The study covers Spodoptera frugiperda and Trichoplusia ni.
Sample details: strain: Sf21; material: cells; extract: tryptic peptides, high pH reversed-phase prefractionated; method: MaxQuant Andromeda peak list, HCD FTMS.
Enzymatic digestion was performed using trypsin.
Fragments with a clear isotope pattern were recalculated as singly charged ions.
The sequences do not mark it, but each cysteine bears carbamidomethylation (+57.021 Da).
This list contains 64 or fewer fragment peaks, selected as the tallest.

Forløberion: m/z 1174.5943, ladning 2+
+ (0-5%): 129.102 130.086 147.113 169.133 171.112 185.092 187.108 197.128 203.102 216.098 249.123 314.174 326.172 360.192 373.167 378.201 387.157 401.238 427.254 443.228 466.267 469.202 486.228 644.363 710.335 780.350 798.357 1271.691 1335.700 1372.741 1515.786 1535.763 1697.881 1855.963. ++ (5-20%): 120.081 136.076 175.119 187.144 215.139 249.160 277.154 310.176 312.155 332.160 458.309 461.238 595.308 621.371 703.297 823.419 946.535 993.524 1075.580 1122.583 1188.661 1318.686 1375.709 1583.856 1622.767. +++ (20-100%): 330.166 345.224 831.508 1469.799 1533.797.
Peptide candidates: {"TLDVGTNNPTM[Oxidation]LEDPLYIGLR": "99%"}
Theoretical neutral mass: 2347.1730 Da; Intensity explained: 72%; Backbone bonds with an ion: 12 of 20; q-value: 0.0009; Neutral mass: 2347.174 Da; Order not shown by the fragments: T1-L2, V4-N8, P9-T10, P15-L16, G19-L20
Fragment matches: immonium Y = 136.08; internal IG = 171.11; y1 = 175.12; a2 = 187.14; b2-H2O = 197.13; b2 = 215.14; internal TN = 216.10; internal LY-CO = 249.16; internal LY = 277.15; b3-H2O = 312.16; internal DPL = 326.17; b3 = 330.17; y3 = 345.22; y4 = 458.31; y5 = 621.37; internal PTM[Oxidation]LED = 703.30; b8-NH3 = 798.36; y7 = 831.51; y8 = 946.54; y9 = 1075.58; y10 = 1188.66; y11-CH4SO = 1271.69; y11 = 1335.70; y12-CH4SO = 1372.74; y13-CH4SO = 1469.80; y13-H2O = 1515.79; y13 = 1533.80; y15-CH4SO = 1697.88; y17-CH4SO = 1855.96